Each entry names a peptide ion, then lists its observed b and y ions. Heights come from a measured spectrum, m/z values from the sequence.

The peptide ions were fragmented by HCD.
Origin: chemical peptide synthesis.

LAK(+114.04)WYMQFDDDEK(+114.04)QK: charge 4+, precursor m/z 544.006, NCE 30
#1 147.113,5698 = y1
#2 185.128,10000 = b2
#3 275.171,3701 = y2
#4 307.176,600 = b4^2+
#5 388.708,700 = b5^2+
#6 427.266,5098 = b3
#7 438.707,1000 = y6^2+
#8 454.228,900 = b6^2+
#9 496.220,1500 = y7^2+
#10 517.309,6602 = y3
#11 569.754,4399 = y8^2+
#12 613.346,3601 = b4
#13 633.784,1801 = y9^2+
#14 646.352,4099 = y4
#15 699.304,1100 = y10^2+
#16 776.409,8301 = b5
#17 876.406,4600 = y6
#18 907.449,2300 = b6
#19 991.433,6899 = y7
#20 1138.501,4900 = y8

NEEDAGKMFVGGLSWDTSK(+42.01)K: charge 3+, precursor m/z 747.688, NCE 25
#1 147.113,1400 = y1
#2 244.093,3601 = b2
#3 317.218,500 = y2
#4 373.135,1300 = b3
#5 403.706,600 = y6^2+
#6 404.250,500 = y3
#7 447.222,1600 = y7^2+
#8 488.162,500 = b4
#9 505.298,1801 = y4
#10 511.716,400 = b9^2+
#11 532.275,400 = y9^2+
#12 559.199,400 = b5
#13 560.785,1100 = y10^2+
#14 561.250,500 = b10^2+
#15 610.320,600 = y11^2+
#16 618.272,1801 = b12^2+
#17 620.325,3701 = y5
#18 674.814,400 = b13^2+
#19 683.854,700 = y12^2+
#20 718.330,600 = b14^2+
#21 806.404,5200 = y6
#22 841.932,2100 = y15^2+
#23 877.451,2600 = y16^2+
#24 893.436,10000 = y7
#25 934.964,3701 = y17^2+
#26 999.485,8301 = y18^2+
#27 1006.520,1200 = y8
#28 1022.425,1899 = b9
#29 1063.542,2600 = y9
#30 1120.563,7300 = y10
#31 1121.493,2400 = b10
#32 1219.632,500 = y11
#33 1235.536,1801 = b12
#34 1348.620,600 = b13
#35 1366.700,600 = y12

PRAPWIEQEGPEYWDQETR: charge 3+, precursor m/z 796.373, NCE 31
#1 175.119,2800 = y1
#2 254.161,1600 = b2
#3 276.167,2500 = y2
#4 304.669,600 = b5^2+
#5 325.198,1000 = b3
#6 361.211,600 = b6^2+
#7 405.209,1400 = y3
#8 425.732,800 = b7^2+
#9 489.761,1801 = b8^2+
#10 533.268,5000 = y4
#11 554.283,900 = b9^2+
#12 582.793,600 = b10^2+
#13 608.330,6001 = b5
#14 612.270,3401 = y9^2+
#15 640.781,700 = y10^2+
#16 648.295,7100 = y5
#17 695.841,1200 = b12^2+
#18 721.414,7002 = b6
#19 834.374,10000 = y6
#20 850.457,6001 = b7
#21 978.516,2600 = b8
#22 997.437,7202 = y7
#23 1107.558,2800 = b9
#24 1126.480,2600 = y8
#25 1164.580,3999 = b10
#26 1223.533,4700 = y9
#27 1280.554,5000 = y10
#28 1390.675,900 = b12
#29 1409.597,1400 = y11